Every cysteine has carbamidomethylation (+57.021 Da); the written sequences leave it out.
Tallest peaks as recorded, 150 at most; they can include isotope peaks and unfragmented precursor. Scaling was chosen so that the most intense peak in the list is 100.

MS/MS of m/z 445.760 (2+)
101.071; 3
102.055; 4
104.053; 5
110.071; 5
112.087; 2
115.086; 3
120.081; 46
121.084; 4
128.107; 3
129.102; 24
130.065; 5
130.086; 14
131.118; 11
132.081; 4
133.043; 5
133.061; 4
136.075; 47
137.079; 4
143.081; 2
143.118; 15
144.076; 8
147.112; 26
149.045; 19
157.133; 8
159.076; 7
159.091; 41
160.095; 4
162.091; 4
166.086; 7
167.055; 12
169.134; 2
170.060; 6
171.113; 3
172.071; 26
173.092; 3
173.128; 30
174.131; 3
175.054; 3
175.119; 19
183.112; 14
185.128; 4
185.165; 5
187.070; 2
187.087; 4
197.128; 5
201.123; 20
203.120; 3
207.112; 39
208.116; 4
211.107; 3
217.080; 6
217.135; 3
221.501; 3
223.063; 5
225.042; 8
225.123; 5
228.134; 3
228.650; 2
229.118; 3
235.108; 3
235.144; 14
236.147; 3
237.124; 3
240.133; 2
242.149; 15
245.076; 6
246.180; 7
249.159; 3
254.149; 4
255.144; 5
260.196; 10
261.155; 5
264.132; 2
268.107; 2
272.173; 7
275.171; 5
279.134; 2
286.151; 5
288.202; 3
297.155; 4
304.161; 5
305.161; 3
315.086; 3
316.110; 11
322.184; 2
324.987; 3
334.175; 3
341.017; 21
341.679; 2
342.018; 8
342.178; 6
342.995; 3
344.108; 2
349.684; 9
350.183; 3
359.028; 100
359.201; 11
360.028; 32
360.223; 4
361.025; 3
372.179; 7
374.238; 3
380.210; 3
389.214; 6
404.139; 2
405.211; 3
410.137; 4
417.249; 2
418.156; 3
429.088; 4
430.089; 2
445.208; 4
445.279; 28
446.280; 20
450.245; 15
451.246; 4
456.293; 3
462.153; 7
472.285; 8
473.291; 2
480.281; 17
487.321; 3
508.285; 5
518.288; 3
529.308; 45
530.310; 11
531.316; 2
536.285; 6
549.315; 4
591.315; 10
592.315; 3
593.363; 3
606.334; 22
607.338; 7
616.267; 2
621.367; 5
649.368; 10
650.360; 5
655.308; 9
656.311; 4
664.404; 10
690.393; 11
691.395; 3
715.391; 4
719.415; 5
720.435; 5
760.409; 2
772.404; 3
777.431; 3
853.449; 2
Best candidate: LQIFGANK [good, 90%]
Mods: none
Elemental formula: C41H67N11O11
Intensity explained: 13%
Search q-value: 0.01
Precursor neutral mass: 889.505 Da
Order not shown by the fragments: G5-A6
Peak labels: 101.07 imm. Q, 120.08 imm. F, 121.08 imm. F 13C, 129.10 y1-H2O, 130.09 y1-NH3, 147.11 y1, 225.12 b2-NH3, 242.15 b2, 261.16 y2, 389.21 y4, 536.29 y5, 649.37 y6, 777.43 y7

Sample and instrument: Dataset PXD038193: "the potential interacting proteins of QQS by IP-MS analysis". The sample originates from Arabidopsis thaliana. Experimental condition: material: anthers; time: flower stage 12-15; genotype: QQS overexpression (35S:QQS-GFP); extract: anti-GFP immunoprecipitation. Proteins were subjected to digestion with trypsin. These are HCD spectra acquired on LTQ.